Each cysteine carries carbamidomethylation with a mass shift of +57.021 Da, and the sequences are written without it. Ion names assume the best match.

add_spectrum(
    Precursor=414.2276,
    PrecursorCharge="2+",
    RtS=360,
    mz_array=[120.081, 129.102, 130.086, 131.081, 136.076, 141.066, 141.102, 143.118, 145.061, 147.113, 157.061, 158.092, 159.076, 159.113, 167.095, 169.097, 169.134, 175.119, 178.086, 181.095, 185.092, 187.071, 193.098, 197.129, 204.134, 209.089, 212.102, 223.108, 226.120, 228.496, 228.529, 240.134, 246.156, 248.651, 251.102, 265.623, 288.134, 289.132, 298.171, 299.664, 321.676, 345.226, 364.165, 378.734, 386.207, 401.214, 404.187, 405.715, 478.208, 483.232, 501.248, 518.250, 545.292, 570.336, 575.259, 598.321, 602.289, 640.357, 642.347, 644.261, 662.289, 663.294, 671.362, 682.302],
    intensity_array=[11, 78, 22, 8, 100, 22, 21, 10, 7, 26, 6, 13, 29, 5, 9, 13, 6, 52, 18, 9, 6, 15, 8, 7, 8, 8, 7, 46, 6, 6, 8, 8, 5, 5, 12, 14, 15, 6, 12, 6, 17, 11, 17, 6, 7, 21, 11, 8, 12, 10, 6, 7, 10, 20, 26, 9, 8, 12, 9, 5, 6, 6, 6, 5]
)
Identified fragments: no ion series assigned
Call: no reliable match
Neutral mass: 826.441 Da

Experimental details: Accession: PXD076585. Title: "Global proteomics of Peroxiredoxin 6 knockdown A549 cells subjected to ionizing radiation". Species: Homo sapiens. Sample conditions: strain: A549; material: cells. Digested with trypsin. Spectra were acquired by HCD fragmentation; the instrument was Orbitrap Exploris 480.